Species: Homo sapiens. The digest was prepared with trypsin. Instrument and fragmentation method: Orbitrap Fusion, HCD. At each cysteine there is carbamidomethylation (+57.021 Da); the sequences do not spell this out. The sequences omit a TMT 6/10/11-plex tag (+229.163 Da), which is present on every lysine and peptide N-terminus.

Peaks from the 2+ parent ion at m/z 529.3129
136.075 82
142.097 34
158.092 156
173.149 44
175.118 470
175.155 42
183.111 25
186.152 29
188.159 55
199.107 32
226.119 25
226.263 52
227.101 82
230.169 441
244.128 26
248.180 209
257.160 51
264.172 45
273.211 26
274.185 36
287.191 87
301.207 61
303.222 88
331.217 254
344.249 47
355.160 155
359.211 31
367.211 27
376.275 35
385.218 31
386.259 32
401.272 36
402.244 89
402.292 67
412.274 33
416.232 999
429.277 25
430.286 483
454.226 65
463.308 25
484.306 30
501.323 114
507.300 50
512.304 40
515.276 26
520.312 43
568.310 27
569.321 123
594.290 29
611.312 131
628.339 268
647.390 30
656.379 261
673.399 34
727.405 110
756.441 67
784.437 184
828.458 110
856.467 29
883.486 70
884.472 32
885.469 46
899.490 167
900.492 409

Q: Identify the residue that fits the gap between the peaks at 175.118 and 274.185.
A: A difference of 99.067 is observed; it matches valine (V), residue mass 99.068.

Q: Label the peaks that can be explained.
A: 175.118 y1 +R, 274.185 y2 +V, 402.244 y3 +Q, 628.339 y5 +PE, 727.405 y6 +V, 331.217 b1 +T, 430.286 b2 +V, 656.379 b4 +PE, 784.437 b5 +Q, 158.092 y1-NH3, 257.160 y2-NH3, 385.218 y3-NH3, 611.312 y5-NH3, 412.274 b2-H2O, 303.222 a1, 402.292 a2, 756.441 a5, 355.160 internal PEQ, 454.226 internal VPEQ, 230.169 intact tag

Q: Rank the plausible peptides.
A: TVPEQVR
Confidence: firm, 98%
Close rivals: none

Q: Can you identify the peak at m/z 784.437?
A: m/z 784.437: b5, the first 5 residues (TVPEQ), charge 1+.

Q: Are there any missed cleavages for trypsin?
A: The peptide contains none.

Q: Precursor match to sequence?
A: The error is -1.7 ppm, given a calculated m/z of 529.3138.